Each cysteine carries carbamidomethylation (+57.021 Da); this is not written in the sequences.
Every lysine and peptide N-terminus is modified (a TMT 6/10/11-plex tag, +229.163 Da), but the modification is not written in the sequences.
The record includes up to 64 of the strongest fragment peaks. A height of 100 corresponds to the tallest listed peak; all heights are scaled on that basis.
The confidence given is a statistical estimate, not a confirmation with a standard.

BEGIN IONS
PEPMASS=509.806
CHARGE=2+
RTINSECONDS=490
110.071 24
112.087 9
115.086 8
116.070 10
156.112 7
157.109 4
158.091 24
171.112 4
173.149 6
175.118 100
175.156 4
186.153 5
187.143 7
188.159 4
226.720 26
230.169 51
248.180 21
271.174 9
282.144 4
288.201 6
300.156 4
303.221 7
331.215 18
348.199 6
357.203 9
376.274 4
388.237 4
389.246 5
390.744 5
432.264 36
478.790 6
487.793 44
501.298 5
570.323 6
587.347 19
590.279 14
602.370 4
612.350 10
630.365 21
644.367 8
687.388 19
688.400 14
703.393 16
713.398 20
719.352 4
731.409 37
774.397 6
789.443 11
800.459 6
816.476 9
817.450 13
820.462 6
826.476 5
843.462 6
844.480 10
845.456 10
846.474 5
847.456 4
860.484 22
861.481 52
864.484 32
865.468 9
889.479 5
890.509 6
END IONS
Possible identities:
1. TTPTTIR | 0.99
Chemical formula: C41[13C]4H80N11[15N]O14 | Monoisotopic mass: 1017.6021 Da | Cleavages seen: 5 of 6 | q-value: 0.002
Fragment annotation: 175.118 (y1); 230.169 (cleaved tag); 731.409 (b5); 432.264 (b2); 158.091 (y1-NH3); 630.365 (b4); 713.398 (b5-H2O); 587.347 (y5); 331.215 (b1); 688.400 (y6); 612.350 (b4-H2O); 271.174 (y2-NH3); 112.087 (immonium R-NH3); 303.221 (a1); 288.201 (y2); 570.323 (y5-NH3); 826.476 (b6-H2O); 501.298 (precursor-NH3²⁺); 389.246 (y3); 282.144 (int. TPT-H2O); 602.370 (a4); 157.109 (y1-H2O); 300.156 (int. TPT)

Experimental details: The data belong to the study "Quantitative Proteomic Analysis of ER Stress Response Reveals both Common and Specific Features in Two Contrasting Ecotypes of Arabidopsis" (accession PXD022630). Taxonomy: Arabidopsis thaliana. Sample details: material: whole seedlings. Peptides were produced with trypsin as the protease. Instrument: Q Exactive, HCD.